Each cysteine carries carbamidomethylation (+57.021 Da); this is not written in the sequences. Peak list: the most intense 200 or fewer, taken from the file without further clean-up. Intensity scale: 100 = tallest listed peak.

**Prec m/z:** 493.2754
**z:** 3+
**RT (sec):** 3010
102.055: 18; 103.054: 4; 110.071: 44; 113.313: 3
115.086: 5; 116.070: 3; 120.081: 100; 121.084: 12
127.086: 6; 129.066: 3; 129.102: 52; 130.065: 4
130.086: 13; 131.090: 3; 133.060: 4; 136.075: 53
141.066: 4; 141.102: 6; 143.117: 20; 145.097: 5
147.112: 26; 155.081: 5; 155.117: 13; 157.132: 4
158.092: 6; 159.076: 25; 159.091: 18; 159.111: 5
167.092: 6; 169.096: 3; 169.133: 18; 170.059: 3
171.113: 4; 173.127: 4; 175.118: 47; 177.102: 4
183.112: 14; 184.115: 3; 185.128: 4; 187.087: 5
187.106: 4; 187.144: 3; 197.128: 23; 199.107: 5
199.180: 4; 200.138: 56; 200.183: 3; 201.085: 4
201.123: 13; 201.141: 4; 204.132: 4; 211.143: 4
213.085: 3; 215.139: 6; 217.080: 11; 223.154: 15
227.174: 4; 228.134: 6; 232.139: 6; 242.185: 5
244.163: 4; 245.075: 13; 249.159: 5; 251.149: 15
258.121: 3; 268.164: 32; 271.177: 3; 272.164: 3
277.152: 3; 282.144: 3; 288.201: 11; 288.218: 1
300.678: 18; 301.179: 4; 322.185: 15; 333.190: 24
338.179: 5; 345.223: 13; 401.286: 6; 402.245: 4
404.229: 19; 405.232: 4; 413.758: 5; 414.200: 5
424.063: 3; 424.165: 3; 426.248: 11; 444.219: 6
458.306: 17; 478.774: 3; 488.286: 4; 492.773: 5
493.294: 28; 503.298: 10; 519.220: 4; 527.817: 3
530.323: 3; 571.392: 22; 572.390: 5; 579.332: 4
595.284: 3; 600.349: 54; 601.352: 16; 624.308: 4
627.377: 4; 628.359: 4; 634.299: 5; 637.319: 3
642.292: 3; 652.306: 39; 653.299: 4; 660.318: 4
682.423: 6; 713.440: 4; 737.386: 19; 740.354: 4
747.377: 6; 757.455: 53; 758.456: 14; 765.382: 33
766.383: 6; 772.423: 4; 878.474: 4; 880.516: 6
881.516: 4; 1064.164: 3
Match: HLSAEGGLLPVAWK
Confidence: near certain, 99%
PTMs: none | Formula: C69H108N18O18 | Share of listed intensity explained: 35% | Bonds covered: 10 of 13 | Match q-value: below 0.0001 | Source protein: Exocyst complex component Sec3 C-terminal domain-containing protein (PHATRDRAFT_44465, B7FU75) | Residues: 1233-1246 | Protein's organism: Phaeodactylum tricornutum
Peak annotations:
102.055: imm. E
110.071: imm. H
129.102: y1-H2O
130.086: y1-NH3
131.090: y1-NH3 isotope
147.112: y1
159.091: imm. W
223.154: a2
228.134: internal-GGL
251.149: b2
268.164: internal-PVA
300.678: y5++
301.179: y5++ isotope
333.190: y2
338.179: b3
404.229: y3
405.232: y3 isotope
413.758: y7++
503.298: y4
595.284: b6
600.349: y5
601.352: y5 isotope
624.308: a7
634.299: b7-H2O
652.306: b7
713.440: y6
747.377: b8-H2O
765.382: b8
766.383: b8 isotope
878.474: b9

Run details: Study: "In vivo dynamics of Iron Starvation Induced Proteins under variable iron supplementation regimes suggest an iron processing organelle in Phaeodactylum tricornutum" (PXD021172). Material from Phaeodactylum tricornutum was analysed. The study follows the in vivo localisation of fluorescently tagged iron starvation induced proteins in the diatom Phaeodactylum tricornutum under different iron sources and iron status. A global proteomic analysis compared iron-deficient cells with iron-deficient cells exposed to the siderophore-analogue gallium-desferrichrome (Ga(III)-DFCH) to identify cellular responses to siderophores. Recorded for this sample: material: cells. The peptides come from proteins digested with trypsin. Instrument for these spectra: Q Exactive Plus.